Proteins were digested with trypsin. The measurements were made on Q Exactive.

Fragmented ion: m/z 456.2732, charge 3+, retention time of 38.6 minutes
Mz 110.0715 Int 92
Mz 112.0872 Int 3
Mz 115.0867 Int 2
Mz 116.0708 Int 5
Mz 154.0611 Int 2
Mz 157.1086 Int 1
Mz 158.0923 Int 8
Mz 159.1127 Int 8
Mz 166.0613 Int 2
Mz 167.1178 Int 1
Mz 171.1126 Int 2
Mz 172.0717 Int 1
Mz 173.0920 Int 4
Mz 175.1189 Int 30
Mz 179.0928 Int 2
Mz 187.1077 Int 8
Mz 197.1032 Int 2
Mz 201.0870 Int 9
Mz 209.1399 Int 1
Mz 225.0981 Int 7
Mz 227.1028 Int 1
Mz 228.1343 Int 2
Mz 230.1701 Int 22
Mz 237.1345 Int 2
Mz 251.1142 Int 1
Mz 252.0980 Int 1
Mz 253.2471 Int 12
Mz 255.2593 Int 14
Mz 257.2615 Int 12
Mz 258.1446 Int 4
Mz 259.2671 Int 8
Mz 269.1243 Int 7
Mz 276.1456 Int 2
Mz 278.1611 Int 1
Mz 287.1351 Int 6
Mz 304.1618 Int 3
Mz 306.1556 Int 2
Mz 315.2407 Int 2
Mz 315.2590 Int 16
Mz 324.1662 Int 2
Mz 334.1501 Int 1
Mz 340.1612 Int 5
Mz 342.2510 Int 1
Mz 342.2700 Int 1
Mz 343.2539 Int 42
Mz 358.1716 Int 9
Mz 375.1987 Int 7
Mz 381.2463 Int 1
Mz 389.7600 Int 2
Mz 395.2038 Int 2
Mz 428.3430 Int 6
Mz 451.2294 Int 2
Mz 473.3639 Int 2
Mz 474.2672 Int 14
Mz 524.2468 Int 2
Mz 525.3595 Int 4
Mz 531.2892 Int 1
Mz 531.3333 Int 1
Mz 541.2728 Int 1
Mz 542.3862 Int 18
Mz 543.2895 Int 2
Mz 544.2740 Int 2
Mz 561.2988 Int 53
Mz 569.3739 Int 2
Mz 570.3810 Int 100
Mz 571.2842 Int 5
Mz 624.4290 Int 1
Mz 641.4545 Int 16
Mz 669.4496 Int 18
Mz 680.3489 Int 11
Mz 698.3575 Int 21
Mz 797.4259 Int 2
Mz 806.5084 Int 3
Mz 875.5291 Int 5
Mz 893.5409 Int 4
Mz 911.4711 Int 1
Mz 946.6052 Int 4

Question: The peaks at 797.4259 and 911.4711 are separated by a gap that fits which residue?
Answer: The match is asparagine (N): gap 114.0452, residue mass 114.0429.

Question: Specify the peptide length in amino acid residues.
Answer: It contains 10 residues.

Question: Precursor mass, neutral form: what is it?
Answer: Subtract 1.00728 from the m/z and multiply the result by 3: 1365.798 Da.

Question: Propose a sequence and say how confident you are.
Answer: (tmt)-LLNVHSVAER (99%)

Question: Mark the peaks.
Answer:
175.1189 → y1
304.1618 → y2
375.1987 → y3
474.2672 → y4
561.2988 → y5
698.3575 → y6
797.4259 → y7
911.4711 → y8
343.2539 → b1
570.3810 → b3
669.4496 → b4
806.5084 → b5
893.5409 → b6
157.1086 → y1-H2O
158.0923 → y1-NH3
287.1351 → y2-NH3
358.1716 → y3-NH3
543.2895 → y5-H2O
544.2740 → y5-NH3
680.3489 → y6-H2O
875.5291 → b6-H2O
315.2590 → a1
428.3430 → a2
542.3862 → a3
641.4545 → a4
159.1127 → internal SV-CO
171.1126 → internal VA
173.0920 → internal AE-CO
187.1077 → internal SV
197.1032 → internal HS-CO
201.0870 → internal AE
209.1399 → internal VH-CO
225.0981 → internal HS
228.1343 → internal LN
237.1345 → internal VH
258.1446 → internal SVA
306.1556 → internal VHS-H2O
324.1662 → internal VHS
395.2038 → internal HSVA
110.0715 → immonium H
112.0872 → immonium R-NH3
230.1701 → whole tag

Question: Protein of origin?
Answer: Ferritin-1, chloroplastic (P19975, Pisum sativum), residues 189 to 198 (not unique: other genes encoding it, 1).

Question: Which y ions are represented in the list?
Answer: y1, y2, y3, y4, y5, y6, y7 and y8.

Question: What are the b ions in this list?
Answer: b1, b3, b4, b5 and b6.

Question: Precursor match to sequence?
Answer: The theoretical m/z is 456.2717, which gives an error of +3.4 ppm.